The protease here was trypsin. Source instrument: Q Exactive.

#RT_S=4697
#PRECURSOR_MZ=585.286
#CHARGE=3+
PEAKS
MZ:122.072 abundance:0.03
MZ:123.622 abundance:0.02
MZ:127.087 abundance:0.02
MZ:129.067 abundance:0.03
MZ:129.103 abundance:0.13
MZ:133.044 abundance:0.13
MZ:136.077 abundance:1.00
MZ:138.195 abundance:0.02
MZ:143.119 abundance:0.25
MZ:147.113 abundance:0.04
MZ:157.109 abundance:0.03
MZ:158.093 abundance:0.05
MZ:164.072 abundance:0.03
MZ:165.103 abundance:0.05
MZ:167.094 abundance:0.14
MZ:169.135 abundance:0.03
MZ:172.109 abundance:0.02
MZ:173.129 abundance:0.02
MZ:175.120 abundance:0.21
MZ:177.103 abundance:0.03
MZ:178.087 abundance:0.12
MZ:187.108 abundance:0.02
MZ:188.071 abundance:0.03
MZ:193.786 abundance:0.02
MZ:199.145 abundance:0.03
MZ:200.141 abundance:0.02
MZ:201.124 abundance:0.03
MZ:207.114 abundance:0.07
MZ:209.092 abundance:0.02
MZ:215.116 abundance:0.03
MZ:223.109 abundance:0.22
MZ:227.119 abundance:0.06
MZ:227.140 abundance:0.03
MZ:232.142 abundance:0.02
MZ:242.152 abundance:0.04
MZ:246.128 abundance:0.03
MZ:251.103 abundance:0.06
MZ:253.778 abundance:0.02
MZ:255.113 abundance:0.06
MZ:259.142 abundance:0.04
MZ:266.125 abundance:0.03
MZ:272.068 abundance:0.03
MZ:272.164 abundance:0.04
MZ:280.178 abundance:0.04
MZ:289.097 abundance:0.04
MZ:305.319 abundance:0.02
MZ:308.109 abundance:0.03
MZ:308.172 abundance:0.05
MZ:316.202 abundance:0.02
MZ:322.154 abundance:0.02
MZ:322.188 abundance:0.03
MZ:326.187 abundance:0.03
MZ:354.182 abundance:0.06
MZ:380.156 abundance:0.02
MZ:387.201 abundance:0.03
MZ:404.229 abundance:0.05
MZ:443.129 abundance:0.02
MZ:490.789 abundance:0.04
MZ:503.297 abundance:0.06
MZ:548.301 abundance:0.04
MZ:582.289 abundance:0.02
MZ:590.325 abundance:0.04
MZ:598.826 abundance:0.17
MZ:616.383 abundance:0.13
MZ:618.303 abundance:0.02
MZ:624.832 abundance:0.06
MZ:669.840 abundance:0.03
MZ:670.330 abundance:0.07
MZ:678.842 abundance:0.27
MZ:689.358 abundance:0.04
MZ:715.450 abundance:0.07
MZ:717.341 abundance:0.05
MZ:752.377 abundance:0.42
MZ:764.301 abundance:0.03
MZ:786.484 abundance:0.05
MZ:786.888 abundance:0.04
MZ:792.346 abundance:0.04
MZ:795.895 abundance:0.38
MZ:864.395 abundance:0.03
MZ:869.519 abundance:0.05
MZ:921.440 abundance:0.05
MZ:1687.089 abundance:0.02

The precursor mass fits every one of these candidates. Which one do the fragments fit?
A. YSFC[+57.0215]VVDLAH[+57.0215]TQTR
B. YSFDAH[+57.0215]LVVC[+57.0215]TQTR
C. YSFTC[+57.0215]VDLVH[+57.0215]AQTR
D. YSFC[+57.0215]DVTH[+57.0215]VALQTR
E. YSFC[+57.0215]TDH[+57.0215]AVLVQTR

E; YSFC[+57.0215]TDH[+57.0215]AVLVQTR. Tally of matched b and y ions: 7 for A, 6 for B, 7 for C, 7 for D and 13 for E.

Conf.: very likely
Annotated peaks: 133.044 imm. C(cam), 136.077 imm. Y, 157.109 y1-H2O, 158.093 y1-NH3, 175.120 y1, 223.109 a2, 251.103 b2, 259.142 y2-NH3, 266.125 internal-H[+57.0215]A, 308.109 internal-FC[+57.0215], 387.201 y3-NH3, 404.229 y3, 490.789 y8^2+, 503.297 y4, 548.301 y9^2+, 598.826 y10^2+, 616.383 y5, 669.840 y11-H2O^2+, 670.330 y11-NH3^2+, 678.842 y11^2+, 715.450 y6, 752.377 y12^2+, 786.484 y7, 786.888 y13-H2O^2+, 795.895 y13^2+